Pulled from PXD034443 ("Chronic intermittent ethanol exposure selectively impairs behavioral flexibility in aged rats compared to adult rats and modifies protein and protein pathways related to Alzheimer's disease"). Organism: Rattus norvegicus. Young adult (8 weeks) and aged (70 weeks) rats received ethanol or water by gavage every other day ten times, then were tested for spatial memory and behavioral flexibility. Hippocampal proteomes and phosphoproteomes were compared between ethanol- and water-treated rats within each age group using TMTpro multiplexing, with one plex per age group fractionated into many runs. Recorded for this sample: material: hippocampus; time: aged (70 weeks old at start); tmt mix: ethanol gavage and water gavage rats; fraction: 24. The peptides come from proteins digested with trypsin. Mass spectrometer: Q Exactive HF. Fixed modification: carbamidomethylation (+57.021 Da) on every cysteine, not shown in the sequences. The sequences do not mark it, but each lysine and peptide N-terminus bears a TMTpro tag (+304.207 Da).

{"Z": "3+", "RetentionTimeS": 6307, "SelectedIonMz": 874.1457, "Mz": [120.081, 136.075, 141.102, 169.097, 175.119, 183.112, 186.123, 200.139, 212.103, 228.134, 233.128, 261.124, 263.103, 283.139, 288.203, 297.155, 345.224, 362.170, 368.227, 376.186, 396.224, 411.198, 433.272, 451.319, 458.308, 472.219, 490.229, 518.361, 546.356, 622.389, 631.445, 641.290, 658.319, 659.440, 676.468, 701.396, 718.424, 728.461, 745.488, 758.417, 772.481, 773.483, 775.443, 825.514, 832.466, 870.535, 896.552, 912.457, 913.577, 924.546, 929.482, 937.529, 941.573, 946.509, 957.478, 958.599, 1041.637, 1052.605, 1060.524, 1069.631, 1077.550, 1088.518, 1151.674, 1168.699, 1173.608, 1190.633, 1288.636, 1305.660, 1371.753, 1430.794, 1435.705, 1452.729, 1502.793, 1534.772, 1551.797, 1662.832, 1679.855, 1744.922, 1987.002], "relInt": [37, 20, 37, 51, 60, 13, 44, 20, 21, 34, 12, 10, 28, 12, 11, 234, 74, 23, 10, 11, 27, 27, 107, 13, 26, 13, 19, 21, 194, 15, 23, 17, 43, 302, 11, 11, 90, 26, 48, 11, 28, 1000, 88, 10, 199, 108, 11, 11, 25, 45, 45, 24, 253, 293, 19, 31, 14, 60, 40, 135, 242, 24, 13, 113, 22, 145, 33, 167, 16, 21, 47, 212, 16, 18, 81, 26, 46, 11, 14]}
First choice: QLLNPAQVFDLMNGGPYLGLR (0.99)
Matched intensity: 93%
Bonds covered: 19 of 20
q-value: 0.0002
Taxon: Rattus norvegicus
Precursor neutral mass: 2619.415 Da
What each peak is:
mz,ion
175.12,y1
288.20,y2
345.22,y3
458.31,y4
718.42,y6
775.44,y7
832.47,y8
946.51,y9
1077.55,y10
1190.63,y11
1305.66,y12
1452.73,y13
1551.80,y14
1679.86,y15
433.27,b1
546.36,b2
659.44,b3
773.48,b4
870.54,b5
941.57,b6
1069.63,b7
1168.70,b8
1430.79,b10
701.40,y6-NH3
758.42,y7-NH3
929.48,y9-NH3
1060.52,y10-NH3
1173.61,y11-NH3
1288.64,y12-NH3
1435.71,y13-NH3
1534.77,y14-NH3
1662.83,y15-NH3
924.55,b6-NH3
1052.61,b7-NH3
1151.67,b8-NH3
518.36,a2
631.45,a3
745.49,a4
913.58,a6
1041.64,a7
141.10,internal PA-CO
169.10,internal PA
200.14,internal LN-CO
212.10,internal NP
228.13,internal LN
233.13,internal PY-CO
261.12,internal PY
263.10,internal FD
283.14,internal NPA
297.16,internal PAQ
362.17,internal VFD
376.19,internal FDL
396.22,internal LNPA
411.20,internal NPAQ
490.23,internal QVFD
658.32,internal PAQVFD
120.08,Imm-F
136.08,Imm-Y